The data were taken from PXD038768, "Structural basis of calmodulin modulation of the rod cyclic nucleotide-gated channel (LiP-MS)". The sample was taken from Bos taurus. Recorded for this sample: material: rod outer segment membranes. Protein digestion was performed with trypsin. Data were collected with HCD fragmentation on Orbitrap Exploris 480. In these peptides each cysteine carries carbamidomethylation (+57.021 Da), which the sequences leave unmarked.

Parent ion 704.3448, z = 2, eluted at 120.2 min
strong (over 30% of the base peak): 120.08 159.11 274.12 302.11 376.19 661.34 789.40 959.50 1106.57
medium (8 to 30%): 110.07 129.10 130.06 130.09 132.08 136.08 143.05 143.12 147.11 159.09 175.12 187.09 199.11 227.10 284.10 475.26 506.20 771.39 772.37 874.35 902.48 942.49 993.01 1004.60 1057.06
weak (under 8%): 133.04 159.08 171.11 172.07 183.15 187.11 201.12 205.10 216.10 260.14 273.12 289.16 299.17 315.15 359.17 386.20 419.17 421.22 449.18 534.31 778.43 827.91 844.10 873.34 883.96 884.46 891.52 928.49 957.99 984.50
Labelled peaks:
  120.08 Imm-F
  143.12 int(GI-28)
  159.09 Imm-W
  159.11 int(VS-28)
  171.11 int(GI)
  175.12 y1
  187.11 int(VS)
  205.10 int(FG)
  274.12 a2
  284.10 b2-18
  289.16 y2
  299.17 int(GIQ)
  302.11 b2
  315.15 int(QW)
  359.17 y3-17
  376.19 y3
  386.20 y6-18^2
  449.18 b3
  475.26 y4
  506.20 b4
  661.34 y5
  771.39 y6-18
  772.37 y6-17
  789.40 y6
  884.46 y7-18
  902.48 y7
  942.49 y8-17
  959.50 y8
  1106.57 y9
Peptide candidates:
* DWFGIQWVSNR, probability 99%
PTMs: none; Molecular formula: C66H90N18O17; Calculated monoisotopic mass: 1406.6731 Da; Matched intensity: 73%; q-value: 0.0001; From protein: Rod outer segment membrane protein 1 (ROM1, P52205); Species: Bos taurus; Residues the ladder does not order: D1-W2